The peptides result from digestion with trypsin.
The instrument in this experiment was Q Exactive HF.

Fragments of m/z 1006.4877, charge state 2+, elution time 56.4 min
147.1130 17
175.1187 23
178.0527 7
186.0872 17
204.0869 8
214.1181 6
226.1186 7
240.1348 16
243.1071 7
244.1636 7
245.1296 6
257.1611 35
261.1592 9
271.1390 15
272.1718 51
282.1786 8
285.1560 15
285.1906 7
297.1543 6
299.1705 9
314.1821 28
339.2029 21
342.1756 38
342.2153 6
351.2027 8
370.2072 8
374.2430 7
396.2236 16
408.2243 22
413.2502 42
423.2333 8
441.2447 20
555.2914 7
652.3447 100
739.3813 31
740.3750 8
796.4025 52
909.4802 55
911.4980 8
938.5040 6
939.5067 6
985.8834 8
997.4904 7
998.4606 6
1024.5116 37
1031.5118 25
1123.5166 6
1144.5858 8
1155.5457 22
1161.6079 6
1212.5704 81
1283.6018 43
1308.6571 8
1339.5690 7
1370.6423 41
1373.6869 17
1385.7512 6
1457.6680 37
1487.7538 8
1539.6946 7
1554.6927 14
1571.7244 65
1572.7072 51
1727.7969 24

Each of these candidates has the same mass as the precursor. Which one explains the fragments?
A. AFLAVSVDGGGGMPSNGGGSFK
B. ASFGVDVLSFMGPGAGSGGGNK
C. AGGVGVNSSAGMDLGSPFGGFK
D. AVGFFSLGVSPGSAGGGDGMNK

AGGVGVNSSAGMDLGSPFGGFK, listed as C. Count of matched b and y ions: 2 for A, 2 for B, 20 for C and 2 for D.

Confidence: strong
Peak identities:
  147.1130 y1
  186.0872 b3
  214.1181 int(VN)
  245.1296 int(PF)
  257.1611 a4
  271.1390 int(GVN)
  285.1560 b4
  314.1821 a5
  342.1756 b5
  351.2027 y3
  370.2072 int(VGVN)
  408.2243 y4
  413.2502 a6
  423.2333 b6-H2O
  441.2447 b6
  555.2914 b7
  652.3447 y6
  739.3813 y7
  796.4025 y8
  909.4802 y9
  1024.5116 y10
  1155.5457 y11
  1212.5704 y12
  1283.6018 y13
  1370.6423 y14
  1457.6680 b17
  1554.6927 y16-NH3
  1571.7244 y16
  1727.7969 y18